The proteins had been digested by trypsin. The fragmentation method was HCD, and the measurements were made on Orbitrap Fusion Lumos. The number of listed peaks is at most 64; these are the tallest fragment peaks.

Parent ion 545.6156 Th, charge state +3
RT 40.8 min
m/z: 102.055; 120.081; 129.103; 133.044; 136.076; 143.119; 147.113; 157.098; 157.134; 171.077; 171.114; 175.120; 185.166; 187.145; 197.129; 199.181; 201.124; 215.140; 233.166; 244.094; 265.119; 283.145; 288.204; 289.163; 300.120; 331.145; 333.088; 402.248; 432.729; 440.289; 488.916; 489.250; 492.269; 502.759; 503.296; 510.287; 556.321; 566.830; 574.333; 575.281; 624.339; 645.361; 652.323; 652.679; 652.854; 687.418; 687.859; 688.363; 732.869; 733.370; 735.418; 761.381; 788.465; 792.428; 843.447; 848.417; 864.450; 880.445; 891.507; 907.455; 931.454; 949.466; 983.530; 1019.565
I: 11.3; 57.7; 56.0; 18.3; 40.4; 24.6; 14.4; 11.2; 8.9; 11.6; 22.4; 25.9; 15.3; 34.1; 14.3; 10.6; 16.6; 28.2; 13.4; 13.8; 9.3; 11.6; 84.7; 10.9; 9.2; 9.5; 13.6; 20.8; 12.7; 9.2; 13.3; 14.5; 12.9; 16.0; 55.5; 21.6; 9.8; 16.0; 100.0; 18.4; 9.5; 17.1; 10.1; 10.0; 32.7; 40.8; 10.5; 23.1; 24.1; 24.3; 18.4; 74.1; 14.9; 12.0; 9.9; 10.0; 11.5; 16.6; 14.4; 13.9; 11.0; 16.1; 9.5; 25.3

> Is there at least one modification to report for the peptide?
Yep: carbamidomethylation on C3.

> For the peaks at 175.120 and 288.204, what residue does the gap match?
The spacing of 113.084 matches leucine or isoleucine (L/I), whose residue mass is 113.084.

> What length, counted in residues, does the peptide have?
Its length is 16 residues.

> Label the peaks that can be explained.
m/z 175.120: y1+
m/z 288.204: y2+
m/z 735.418: y6+
m/z 891.507: y8+
m/z 1019.565: y10+
m/z 510.287: y10++
m/z 566.830: y11++
m/z 624.339: y12++
m/z 652.854: y13++
m/z 732.869: y14++
m/z 488.916: y14+++
m/z 761.381: y15++
m/z 171.114: b2+
m/z 331.145: b3+
m/z 143.119: a2+
m/z 333.088: internal C[Carbamidomethyl]GD
m/z 120.081: imm(F)
m/z 133.044: imm(C(cam))
m/z 489.250: y14+++ M+1
m/z 733.370: y14++ M+1

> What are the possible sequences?
1. IGC[Carbamidomethyl]GDIGAGVGFKDIR: 99%